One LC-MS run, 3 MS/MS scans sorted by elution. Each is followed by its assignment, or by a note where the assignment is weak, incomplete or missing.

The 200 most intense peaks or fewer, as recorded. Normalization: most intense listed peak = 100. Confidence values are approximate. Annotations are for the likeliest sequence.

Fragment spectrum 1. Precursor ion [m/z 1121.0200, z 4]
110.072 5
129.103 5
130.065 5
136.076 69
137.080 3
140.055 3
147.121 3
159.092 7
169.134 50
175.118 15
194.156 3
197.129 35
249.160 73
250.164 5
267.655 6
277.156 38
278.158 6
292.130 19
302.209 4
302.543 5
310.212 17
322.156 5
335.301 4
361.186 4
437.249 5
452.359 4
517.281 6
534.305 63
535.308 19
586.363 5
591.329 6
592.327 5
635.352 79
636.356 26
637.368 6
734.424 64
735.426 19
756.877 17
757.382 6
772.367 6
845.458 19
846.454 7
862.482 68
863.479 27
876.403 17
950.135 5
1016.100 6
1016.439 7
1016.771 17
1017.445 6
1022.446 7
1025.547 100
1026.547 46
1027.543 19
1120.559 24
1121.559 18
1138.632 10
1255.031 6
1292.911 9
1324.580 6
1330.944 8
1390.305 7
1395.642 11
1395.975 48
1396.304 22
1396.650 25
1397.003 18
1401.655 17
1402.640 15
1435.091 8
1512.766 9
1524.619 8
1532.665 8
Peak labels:
110.07: imm(H)
136.08: imm(Y)
137.08: imm(Y) iso1
169.13: internal-PV-CO
175.12: y_1
197.13: internal-PV
249.16: internal-IY-CO
250.16: internal-IY-CO iso1
267.66: y_4++
277.16: internal-IY
278.16: internal-IY iso1
292.13: internal-YQ
437.25: y_3
517.28: y_4-NH3
534.31: y_4
535.31: y_4 iso1
635.35: y_5
636.36: y_5 iso1
734.42: y_6
735.43: y_6 iso1
845.46: y_7-NH3
846.45: y_7-NH3 iso1
862.48: y_7
863.48: y_7 iso1
1025.55: y_8
1026.55: y_8 iso1
1027.54: y_8 iso2
1138.63: y_9
ID: PC[Carbamidomethyl]MMHSRAMGRGKRQATAHC[Carbamidomethyl]PN[Deamidated]SYVNNNDIYQVTPVYR
Reliability: 15%
Competing matches: PC[Carbamidomethyl]MMHSRAMGRGKRQATAHC[Carbamidomethyl]PNSYVN[Deamidated]NNDIYQVTPVYR (15%); PC[Carbamidomethyl]MMHSRAMGRGKRQATAHC[Carbamidomethyl]PNSYVNN[Deamidated]NDIYQVTPVYR (10%); PC[Carbamidomethyl]MMHSRAMGRGKRQATAHC[Carbamidomethyl]PNSYVNNN[Deamidated]DIYQVTPVYR (10%)
Too few site-determining ions to place the modification firmly.

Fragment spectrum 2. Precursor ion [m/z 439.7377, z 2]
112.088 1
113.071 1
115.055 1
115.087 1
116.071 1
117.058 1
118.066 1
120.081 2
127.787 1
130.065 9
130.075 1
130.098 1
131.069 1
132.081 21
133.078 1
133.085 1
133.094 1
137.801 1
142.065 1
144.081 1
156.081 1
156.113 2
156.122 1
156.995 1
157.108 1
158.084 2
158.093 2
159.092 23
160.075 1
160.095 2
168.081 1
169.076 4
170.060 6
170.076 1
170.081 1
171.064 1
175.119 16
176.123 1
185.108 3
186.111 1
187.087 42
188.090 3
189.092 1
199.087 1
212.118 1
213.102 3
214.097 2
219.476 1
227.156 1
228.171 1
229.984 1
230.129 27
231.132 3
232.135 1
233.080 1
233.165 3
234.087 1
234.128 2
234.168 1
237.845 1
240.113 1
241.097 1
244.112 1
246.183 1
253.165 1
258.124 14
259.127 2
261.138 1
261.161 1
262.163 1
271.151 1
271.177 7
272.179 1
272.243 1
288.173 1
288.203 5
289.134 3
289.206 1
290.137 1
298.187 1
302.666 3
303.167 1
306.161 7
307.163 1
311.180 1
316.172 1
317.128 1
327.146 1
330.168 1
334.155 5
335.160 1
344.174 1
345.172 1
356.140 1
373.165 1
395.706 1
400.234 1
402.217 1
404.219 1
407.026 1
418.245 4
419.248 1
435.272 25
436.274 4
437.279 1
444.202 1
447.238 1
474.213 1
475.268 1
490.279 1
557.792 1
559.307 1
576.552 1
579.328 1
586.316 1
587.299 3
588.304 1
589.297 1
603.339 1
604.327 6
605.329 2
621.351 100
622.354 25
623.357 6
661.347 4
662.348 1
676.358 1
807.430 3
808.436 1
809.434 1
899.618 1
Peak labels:
112.09: imm(R-NH3)
120.08: imm(F)
157.11: y_1-H2O
158.09: y_1-NH3
159.09: imm(W)
160.10: imm(W) iso1
175.12: y_1
176.12: y_1 iso1
230.13: a_2
231.13: a_2 iso1
232.14: a_2 iso2
233.17: internal-FL-CO
234.17: internal-FL-CO iso1
240.11: b_2-H2O
258.12: b_2
259.13: b_2 iso1
261.16: internal-FL
262.16: internal-FL iso1
271.18: y_2-NH3
272.18: y_2-NH3 iso1
288.20: y_2
289.21: y_2 iso1
302.67: y_4-NH3++
303.17: y_4-NH3++ iso1
306.16: internal-WF-CO
307.16: internal-WF-CO iso1
311.18: y_4++
334.16: internal-WF
335.16: internal-WF iso1
345.17: internal-WW-CO
373.17: internal-WW
395.71: y_5-NH3++
404.22: y_5++
418.25: y_3-NH3
419.25: y_3-NH3 iso1
435.27: y_3
436.27: y_3 iso1
437.28: y_3 iso2
444.20: b_3
447.24: internal-WFL
603.34: y_4-H2O
604.33: y_4-NH3
605.33: y_4-NH3 iso1
621.35: y_4
622.35: y_4 iso1
623.36: y_4 iso2
807.43: y_5
808.44: y_5 iso1
809.43: y_5 iso2
ID: AWWFLR
Reliability: 99%
Competing matches: none
Calculated mass: 877.4599 Da

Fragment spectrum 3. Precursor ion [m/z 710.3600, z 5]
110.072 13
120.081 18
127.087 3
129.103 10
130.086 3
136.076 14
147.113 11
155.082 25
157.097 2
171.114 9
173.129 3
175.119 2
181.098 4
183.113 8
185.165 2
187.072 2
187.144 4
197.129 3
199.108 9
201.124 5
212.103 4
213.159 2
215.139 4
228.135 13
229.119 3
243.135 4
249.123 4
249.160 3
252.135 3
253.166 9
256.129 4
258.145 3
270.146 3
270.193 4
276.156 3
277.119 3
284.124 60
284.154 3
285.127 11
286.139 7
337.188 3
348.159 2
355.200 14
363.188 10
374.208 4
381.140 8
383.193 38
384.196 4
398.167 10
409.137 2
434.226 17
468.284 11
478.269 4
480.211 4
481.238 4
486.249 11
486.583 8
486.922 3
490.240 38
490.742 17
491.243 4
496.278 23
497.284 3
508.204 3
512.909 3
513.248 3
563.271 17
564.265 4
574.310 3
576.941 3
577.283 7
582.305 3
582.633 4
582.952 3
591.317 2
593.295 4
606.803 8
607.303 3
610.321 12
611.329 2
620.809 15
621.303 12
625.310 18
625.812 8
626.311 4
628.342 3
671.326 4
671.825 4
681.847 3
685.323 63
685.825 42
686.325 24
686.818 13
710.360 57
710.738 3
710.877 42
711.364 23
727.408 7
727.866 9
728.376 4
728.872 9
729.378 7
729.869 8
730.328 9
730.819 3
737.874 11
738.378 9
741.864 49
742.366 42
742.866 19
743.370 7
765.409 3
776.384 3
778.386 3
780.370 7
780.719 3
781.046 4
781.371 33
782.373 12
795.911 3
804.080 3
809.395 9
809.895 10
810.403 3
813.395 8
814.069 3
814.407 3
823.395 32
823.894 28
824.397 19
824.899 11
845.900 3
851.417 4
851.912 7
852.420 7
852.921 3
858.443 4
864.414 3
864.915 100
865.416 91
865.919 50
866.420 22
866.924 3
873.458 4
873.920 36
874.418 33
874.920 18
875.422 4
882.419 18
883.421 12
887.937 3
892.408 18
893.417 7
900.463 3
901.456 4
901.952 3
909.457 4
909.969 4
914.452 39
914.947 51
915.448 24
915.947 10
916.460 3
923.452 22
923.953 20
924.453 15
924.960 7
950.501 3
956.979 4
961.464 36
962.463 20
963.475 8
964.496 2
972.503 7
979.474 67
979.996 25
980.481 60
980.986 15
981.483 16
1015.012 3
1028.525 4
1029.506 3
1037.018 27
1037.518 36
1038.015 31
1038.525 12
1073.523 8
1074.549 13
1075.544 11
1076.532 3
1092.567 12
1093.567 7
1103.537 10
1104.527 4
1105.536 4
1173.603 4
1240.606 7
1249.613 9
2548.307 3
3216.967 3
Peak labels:
110.07: imm(H)
120.08: imm(F)
127.09: b_2-NH3++
129.10: y_1-H2O
130.09: y_1-NH3
136.08: imm(Y)
147.11: y_1
155.08: internal-PG
171.11: internal-PT-CO
173.13: internal-TV-CO
175.12: b_3-H2O++
181.10: internal-PT-H2O
183.11: internal-TV-H2O
185.17: internal-VL-CO
187.07: internal-GE
199.11: internal-PT
201.12: internal-TV
212.10: internal-NP
213.16: internal-VL
215.14: internal-EI-CO
228.14: internal-LN
229.12: internal-EV
243.14: internal-EI
249.12: internal-FE-CO
252.14: internal-PTA-H2O
253.17: b_2-NH3
258.15: y_2-H2O
270.15: internal-PTA
270.19: b_2
276.16: y_2
277.12: internal-FE
284.12: internal-PGE
285.13: internal-PGE iso1
286.14: internal-GEV
348.16: internal-AFE
355.20: b_7-H2O++
363.19: y_3
383.19: internal-PGEV
384.20: internal-PGEV iso1
398.17: internal-NPGE
434.23: y_4
481.24: y_9-H2O++
490.24: y_9++
490.74: y_9++ iso1
491.24: y_9++ iso2
496.28: internal-PGEVL
497.28: internal-PGEVL iso1
563.27: y_5
582.95: b_15+++
620.81: b_11++
628.34: b_6
685.32: b_12++
685.83: b_12++ iso1
686.33: b_12++ iso2
727.41: b_7
737.87: y_14++
738.38: y_14++ iso1
741.86: b_13++
742.37: b_13++ iso1
742.87: b_13++ iso2
743.37: b_13++ iso3
781.37: y_7
782.37: y_7 iso1
823.40: b_14++
823.89: b_14++ iso1
824.40: b_14++ iso2
824.90: b_14++ iso3
858.44: b_8
864.41: y_8-H2O
864.92: b_15-H2O++
865.42: b_15-H2O++ iso1
865.92: b_15-H2O++ iso2
866.42: b_15-H2O++ iso3
873.92: b_15++
874.42: b_15++ iso1
874.92: b_15++ iso2
875.42: b_15++ iso3
882.42: y_8
883.42: y_8 iso1
914.45: b_16-H2O++
914.95: b_16-NH3++
915.45: b_16-NH3++ iso1
915.95: b_16-NH3++ iso2
923.45: b_16++
923.95: b_16++ iso1
924.45: b_16++ iso2
924.96: b_16++ iso3
961.46: y_9-H2O
962.46: y_9-H2O iso1
963.48: y_9-H2O iso2
972.50: b_9
979.47: y_9
980.00: b_17++
980.48: y_9 iso1
981.48: y_9 iso2
1037.02: b_18++
1037.52: b_18++ iso1
1038.02: b_18++ iso2
1038.53: b_18++ iso3
1074.55: y_10-H2O
1075.54: a_10
1076.53: b_19-H2O++
1092.57: y_10
1093.57: y_10 iso1
1103.54: b_10
1105.54: b_20-NH3++
1173.60: y_11-H2O
1240.61: b_11
ID: IRPSSSVMNMHEIYTVLNPGEVLPTAFEASEK picked at isotope +1
Reliability: 90%
Competing matches: none
Calculated mass: 3545.7534 Da

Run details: Species sampled: Homo sapiens. Fragmentation: HCD.